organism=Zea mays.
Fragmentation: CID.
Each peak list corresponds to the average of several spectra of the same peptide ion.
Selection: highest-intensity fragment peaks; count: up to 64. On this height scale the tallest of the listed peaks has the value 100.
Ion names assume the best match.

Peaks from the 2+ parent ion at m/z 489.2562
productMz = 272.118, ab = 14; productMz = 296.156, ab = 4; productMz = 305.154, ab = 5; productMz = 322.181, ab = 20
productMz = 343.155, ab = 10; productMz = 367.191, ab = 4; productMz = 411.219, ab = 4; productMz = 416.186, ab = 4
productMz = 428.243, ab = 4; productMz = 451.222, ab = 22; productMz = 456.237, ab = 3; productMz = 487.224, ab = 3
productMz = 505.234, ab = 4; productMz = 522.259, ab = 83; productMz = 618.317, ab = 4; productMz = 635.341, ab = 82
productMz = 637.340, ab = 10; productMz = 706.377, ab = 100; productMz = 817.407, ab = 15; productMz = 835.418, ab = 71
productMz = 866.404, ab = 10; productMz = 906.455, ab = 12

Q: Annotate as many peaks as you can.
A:
272.12,b_3
305.15,y_2-NH3
322.18,y_2
343.16,b_4
428.24,a_5
451.22,y_3
456.24,b_5
505.23,y_4-NH3
522.26,y_4
618.32,y_5-NH3
635.34,y_5
706.38,y_6
817.41,y_7-H2O
835.42,y_7
906.46,y_8

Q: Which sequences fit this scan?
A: AAEALAEFR
Reliability: confident, 99%

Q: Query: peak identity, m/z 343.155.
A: That peak, m/z 343.155, is b_4: the first 4 residues (AAEA), charge 1+.

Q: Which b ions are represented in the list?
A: b3, b4 and b5.

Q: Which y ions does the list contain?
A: y2, y3, y4, y5, y6, y7 and y8.

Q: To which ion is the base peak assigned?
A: The ion at m/z 706.377 is y_6, corresponding to the last 6 residues (ALAEFR), charge 1+.